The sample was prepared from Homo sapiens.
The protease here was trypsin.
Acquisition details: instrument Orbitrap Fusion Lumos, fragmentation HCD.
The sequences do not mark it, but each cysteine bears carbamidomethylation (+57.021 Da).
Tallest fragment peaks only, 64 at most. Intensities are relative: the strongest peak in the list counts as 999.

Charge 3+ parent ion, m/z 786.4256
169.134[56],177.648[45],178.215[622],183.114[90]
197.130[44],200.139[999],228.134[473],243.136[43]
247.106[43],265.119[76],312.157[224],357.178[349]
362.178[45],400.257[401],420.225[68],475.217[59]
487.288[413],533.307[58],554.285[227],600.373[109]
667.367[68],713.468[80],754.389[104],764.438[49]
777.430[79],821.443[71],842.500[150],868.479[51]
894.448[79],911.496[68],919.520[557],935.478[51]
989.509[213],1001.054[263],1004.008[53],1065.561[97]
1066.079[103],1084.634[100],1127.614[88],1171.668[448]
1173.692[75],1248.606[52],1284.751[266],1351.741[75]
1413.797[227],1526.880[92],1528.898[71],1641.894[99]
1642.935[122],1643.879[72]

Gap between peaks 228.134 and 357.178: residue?
They sit 129.044 apart, and that matches glutamate (E) (residue mass 129.043).

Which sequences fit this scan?
NIEYPVDLEISK[GG]ELLSPGVK (confidence 0.99)

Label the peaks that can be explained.
- PV-CO internal, 169.134
- PV internal, 197.130
- a2, 200.139
- b2, 228.134
- IE internal, 243.136
- PVD internal, 312.157
- b3, 357.178
- y4, 400.257
- YPVD internal, 475.217
- y5, 487.288
- PVDLE internal, 554.285
- y6, 600.373
- PVDLEI internal, 667.367
- y8, 842.500
- y16^2, 919.520
- y17^2, 1001.054
- y18^2, 1065.561
- y9, 1084.634
- y10, 1171.668
- y11, 1284.751
- y12, 1413.797
- y13, 1526.880
- y14, 1641.894

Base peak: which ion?
m/z 200.139 is due to a2, that is, the first 2 residues (NI), charge 1+, minus CO.